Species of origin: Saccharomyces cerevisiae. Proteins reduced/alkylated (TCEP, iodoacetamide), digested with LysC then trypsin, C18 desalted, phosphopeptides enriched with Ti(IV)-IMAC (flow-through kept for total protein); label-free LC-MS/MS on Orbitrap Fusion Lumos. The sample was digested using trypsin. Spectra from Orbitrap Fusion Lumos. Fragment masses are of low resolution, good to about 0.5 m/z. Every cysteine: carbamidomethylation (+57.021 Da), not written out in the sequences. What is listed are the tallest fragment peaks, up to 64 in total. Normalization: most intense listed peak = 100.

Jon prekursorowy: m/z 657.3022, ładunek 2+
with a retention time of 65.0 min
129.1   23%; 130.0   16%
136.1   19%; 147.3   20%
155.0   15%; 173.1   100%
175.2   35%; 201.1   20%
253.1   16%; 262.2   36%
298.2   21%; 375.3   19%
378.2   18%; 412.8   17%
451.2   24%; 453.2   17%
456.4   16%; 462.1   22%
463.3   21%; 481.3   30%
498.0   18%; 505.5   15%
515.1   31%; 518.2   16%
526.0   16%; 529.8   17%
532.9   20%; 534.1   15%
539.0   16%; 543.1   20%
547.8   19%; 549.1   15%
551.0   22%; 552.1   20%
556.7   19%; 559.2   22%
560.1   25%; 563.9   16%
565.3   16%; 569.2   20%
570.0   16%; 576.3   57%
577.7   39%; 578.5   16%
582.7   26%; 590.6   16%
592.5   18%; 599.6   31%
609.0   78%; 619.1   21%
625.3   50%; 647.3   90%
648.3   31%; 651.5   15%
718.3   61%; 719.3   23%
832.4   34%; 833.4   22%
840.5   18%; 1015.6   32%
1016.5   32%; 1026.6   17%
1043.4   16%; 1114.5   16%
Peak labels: 175.2 -> y_1; 262.2 -> y_2; 375.3 -> y_3; 462.1 -> y_4; 576.3 -> y_5; 647.3 -> y_6; 718.3 -> y_7; 832.4 -> y_8; 201.1 -> b_2; 1015.6 -> y_10-98; 1114.5 -> y_11-98; 569.2 -> b_6-98; 173.1 -> a_2; 719.3 -> y_7 isotope; 833.4 -> y_8 isotope
Best candidate: TVS[+79.9663]NNAANSLSR, 90% / T[+79.9663]VSNNAANSLSR, 5%
Mods: phosphorylation on S3; Elemental formula: C48H85N18O23P; Share of listed intensity explained: 35%; Backbone bonds with an ion: 9 of 11; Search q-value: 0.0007; Organism: Saccharomyces cerevisiae; Observed mass: 1312.590 Da; Residues the ladder does not order: T1-V2, S3-N4